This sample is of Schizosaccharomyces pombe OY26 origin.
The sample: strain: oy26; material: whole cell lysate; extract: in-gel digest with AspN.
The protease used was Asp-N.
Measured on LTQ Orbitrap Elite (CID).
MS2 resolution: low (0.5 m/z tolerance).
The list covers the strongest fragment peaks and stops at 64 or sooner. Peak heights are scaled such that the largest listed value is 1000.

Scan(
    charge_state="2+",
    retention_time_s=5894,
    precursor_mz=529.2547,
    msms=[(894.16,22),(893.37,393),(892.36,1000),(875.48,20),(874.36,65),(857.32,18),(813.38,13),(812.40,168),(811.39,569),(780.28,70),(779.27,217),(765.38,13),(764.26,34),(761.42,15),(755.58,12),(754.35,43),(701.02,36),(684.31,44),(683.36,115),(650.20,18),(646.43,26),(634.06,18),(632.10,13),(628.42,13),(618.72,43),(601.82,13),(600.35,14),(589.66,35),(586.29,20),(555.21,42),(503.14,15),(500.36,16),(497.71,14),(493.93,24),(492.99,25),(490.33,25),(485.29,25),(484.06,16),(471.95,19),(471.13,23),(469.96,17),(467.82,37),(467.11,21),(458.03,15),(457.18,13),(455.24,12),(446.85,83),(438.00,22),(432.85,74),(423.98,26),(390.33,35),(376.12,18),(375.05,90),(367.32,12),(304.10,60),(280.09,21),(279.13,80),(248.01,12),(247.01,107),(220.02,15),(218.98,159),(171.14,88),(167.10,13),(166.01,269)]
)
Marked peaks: 166.01 = y1 | 218.98 = a2 | 247.01 = b2 | 279.13 = y2 | 304.10 = b3 | 375.05 = b4 | 376.12 = b4 iso1 | 446.85 = b8^2+ | 485.29 = b5-18 | 555.21 = y4 | 683.36 = y5 | 684.31 = y5 iso1 | 754.35 = y6 | 779.27 = b7 | 780.28 = b7 iso1 | 811.39 = y7 | 812.40 = y7 iso1 | 874.36 = b8-18 | 875.48 = b8-18 iso1 | 892.36 = b8 | 893.37 = b8 iso1
Matches:
* DMGAKFEIF (99%)
PTMs: none
Formula: C49H72N10O14S
Precursor error: -0.2 ppm
Bond coverage: 6 of 8
Protein: Fatty acid synthase subunit beta (fas1, Q9UUG0)
Location: 530-538
Species: Schizosaccharomyces pombe
Neutral mass: 1056.495 Da
Order not shown by the fragments: D1-M2, F6-E7